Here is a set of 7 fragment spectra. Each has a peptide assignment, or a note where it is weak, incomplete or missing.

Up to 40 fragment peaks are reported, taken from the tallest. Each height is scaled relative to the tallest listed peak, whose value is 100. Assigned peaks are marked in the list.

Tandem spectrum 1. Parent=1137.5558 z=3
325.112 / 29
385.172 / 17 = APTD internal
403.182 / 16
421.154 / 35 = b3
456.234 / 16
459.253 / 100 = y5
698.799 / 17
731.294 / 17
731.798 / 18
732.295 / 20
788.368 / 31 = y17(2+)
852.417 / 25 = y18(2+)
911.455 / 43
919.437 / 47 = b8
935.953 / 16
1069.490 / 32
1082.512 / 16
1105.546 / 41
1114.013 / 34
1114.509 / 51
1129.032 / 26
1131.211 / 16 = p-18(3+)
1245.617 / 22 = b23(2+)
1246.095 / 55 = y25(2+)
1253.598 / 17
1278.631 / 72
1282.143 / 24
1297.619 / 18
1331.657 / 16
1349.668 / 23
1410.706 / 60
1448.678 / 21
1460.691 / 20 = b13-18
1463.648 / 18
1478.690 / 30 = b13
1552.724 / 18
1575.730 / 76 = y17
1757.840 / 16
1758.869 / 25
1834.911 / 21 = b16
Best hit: C[Carbamidomethyl]PYKDLAAPTDVFIDKPPTGESSTMSAAPGTGK picked at isotope +1
How sure: weak, 60%

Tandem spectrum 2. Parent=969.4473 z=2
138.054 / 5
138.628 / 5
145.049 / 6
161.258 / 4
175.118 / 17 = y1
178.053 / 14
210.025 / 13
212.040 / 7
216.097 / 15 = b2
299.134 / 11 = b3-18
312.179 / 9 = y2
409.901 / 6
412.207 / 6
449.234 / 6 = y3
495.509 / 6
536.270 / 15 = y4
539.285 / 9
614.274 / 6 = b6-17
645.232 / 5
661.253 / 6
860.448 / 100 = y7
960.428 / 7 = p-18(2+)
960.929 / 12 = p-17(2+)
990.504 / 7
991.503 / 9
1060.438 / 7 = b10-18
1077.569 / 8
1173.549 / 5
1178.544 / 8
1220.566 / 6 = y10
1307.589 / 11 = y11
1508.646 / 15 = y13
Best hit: QSTLSNSNMDPNLSHHR
How sure: very strong, 99%
Monoisotopic mass: 1936.8810 Da

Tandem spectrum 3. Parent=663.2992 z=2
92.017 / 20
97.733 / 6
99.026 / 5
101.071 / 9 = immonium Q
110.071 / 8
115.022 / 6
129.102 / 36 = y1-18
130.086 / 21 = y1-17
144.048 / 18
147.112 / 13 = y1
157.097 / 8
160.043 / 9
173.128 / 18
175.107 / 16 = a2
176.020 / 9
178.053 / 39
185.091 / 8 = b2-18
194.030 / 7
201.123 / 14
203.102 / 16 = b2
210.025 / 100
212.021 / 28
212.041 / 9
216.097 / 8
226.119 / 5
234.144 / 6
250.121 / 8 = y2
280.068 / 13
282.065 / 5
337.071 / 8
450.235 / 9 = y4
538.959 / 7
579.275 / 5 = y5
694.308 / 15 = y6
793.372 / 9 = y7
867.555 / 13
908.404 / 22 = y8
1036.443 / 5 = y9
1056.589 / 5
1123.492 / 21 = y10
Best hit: TTSQDVDESICK
How sure: very strong, 99%
Monoisotopic mass: 1324.5817 Da

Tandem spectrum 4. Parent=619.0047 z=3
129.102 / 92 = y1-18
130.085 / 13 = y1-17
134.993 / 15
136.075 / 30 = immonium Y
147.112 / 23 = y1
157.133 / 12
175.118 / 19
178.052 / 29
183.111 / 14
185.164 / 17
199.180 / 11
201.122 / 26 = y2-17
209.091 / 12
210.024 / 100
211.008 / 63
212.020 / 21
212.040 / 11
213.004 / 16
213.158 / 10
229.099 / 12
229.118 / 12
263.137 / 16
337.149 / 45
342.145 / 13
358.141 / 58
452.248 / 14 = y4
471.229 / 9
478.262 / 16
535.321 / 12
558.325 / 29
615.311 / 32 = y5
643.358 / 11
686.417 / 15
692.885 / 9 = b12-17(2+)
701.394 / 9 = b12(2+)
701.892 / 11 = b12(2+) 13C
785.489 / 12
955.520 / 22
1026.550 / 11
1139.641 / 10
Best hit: VKEPKVDSELIYAYAK picked at isotope +2
How sure: weak, 60%

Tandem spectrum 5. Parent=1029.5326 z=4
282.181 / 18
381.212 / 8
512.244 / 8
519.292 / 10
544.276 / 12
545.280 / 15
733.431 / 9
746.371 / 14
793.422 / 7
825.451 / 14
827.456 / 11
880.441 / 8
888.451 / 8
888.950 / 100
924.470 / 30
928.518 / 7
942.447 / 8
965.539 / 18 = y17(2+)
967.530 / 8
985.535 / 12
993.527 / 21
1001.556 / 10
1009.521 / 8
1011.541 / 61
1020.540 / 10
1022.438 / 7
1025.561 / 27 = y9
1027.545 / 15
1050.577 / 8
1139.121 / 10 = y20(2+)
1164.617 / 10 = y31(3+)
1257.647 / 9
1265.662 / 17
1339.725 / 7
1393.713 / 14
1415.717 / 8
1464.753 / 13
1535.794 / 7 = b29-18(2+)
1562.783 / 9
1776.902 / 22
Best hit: DGAGSSFFDPNILSQNSVSFIPESLRPKPGHLSLSQQR picked at isotope +2
How sure: weak, 50%

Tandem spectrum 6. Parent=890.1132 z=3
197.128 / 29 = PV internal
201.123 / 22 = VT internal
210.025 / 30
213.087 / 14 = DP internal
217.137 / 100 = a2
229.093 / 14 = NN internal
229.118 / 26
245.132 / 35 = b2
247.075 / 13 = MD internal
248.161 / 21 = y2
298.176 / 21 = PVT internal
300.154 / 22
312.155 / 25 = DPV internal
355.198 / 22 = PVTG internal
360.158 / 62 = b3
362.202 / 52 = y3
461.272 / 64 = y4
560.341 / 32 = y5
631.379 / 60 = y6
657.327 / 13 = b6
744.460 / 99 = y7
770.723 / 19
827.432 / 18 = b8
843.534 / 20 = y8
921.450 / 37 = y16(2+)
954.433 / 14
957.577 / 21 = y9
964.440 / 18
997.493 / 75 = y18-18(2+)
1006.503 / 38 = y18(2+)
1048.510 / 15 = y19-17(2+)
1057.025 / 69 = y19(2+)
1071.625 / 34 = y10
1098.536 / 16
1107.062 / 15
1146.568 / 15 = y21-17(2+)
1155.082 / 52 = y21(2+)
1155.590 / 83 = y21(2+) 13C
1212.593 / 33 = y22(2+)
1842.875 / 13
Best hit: LMDPVTGISC[Carbamidomethyl]DIC[Carbamidomethyl]INNVLAVVNTK + a sodium ion in place of a proton (+21.982 Da) (site open)
How sure: strong, 90%

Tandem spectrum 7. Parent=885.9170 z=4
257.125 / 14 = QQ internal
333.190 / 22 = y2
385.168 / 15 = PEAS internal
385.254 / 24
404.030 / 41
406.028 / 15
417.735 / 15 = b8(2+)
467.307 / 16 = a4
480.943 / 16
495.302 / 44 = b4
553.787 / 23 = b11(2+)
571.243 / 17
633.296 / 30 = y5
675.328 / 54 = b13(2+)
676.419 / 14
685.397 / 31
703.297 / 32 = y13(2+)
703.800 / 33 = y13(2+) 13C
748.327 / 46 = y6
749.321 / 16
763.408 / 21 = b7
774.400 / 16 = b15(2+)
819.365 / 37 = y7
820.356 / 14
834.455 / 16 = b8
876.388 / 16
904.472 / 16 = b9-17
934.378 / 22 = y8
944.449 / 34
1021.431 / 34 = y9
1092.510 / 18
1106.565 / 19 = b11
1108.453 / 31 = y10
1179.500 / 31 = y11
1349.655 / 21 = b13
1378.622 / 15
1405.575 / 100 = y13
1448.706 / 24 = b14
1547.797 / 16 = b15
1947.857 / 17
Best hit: RPQLPGNASNANEVVQQTTQPEASSDAN[Deamidated]GQDWK picked at isotope +2
How sure: strong, 90%
Monoisotopic mass: 3537.6356 Da

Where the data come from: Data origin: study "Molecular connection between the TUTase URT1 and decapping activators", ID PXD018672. Source species: Arabidopsis thaliana. Digestion: trypsin.